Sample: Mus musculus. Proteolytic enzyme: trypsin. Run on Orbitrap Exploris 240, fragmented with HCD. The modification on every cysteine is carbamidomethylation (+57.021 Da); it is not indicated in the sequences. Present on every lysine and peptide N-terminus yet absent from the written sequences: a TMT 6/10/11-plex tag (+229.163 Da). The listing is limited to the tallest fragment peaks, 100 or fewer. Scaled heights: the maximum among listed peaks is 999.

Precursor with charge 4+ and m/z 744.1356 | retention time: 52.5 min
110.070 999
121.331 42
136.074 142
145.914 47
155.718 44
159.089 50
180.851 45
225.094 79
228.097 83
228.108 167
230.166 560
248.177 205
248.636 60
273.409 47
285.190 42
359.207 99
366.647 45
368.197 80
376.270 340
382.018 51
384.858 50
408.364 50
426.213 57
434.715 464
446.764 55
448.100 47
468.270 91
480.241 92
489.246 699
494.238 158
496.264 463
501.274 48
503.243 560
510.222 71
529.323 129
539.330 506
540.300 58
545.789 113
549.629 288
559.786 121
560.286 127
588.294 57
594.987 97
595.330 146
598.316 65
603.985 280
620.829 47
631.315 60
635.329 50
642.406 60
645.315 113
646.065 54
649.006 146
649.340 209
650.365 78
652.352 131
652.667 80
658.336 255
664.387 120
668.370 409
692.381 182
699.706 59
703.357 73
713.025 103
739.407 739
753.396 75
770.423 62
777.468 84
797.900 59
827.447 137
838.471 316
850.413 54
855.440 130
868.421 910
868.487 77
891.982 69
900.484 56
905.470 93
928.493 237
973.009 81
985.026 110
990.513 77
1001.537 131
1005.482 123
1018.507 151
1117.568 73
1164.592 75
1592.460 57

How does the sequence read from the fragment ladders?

A neutral mass of 2972.513 Da follows from the precursor at m/z 744.1356 with charge 4+.

y series, read from the C-terminus, beginning at water plus a proton (19.018):
y1 376.270: +357.252 = K(+229.16)
y2 539.330: +163.060 = Y
y3 668.370: +129.040 = E
y4 739.407: +71.037 = A
y5 838.471: +99.064 = V
y6 1001.537: +163.066 = Y
y7 1164.592: +163.055 = Y
Remaining mass between the last y ion and MH+: 1808.93 = a gap that this step does not resolve

The b series goes from the N-terminus, and its starting value is a proton (1.007):
b1 359.207: +358.200 = E with the terminal +229.16
b2 496.264: +137.057 = H
b3 595.330: +99.066 = V
b4 652.352: +57.022 = G
b5 753.396: +101.044 = T
b6 868.421: +115.025 = D
b7 1005.482: +137.061 = H

Given the precursor mass, the b ion at 1005.482 and the y ion at 1164.592 break bonds that are 804.45 apart: a gap that this step does not resolve

Combined: EHVGTDH<804.45>YYVAEYK. These steps give only the mass of each gap.

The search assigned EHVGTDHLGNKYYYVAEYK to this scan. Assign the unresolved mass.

LGNK[+229.1629]Y accounts for the 804.45 gap (calc. 804.470).
Its calculated mass is 2972.564 Da, and the precursor gives 2972.513.

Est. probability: 99%
Peak annotations:
mz,ion
110.070,immonium H
868.421,b6
739.407,y4
503.243,b7++
230.166,intact tag
539.330,y2
434.715,b6++
496.264,b2
668.370,y3
376.270,y1
838.471,y5
549.629,b11+++
603.985,b12+++
658.336,b13+++
928.493,y11++
692.381,int GNKY
494.238,b7-H2O++
595.330,b3
136.074,immonium Y
1001.537,y6
652.352,b4
529.323,int GNK
560.286,b8++ 13C
1005.482,b7
559.786,b8++
645.315,b10++
985.026,y12++
359.207,b1
905.470,b12++
468.270,a2
368.197,b5-H2O++
650.365,y3-H2O
1164.592,y7
753.396,b5
248.636,b2++
642.406,int LGNK
588.294,b9++
850.413,b6-H2O
501.274,y6++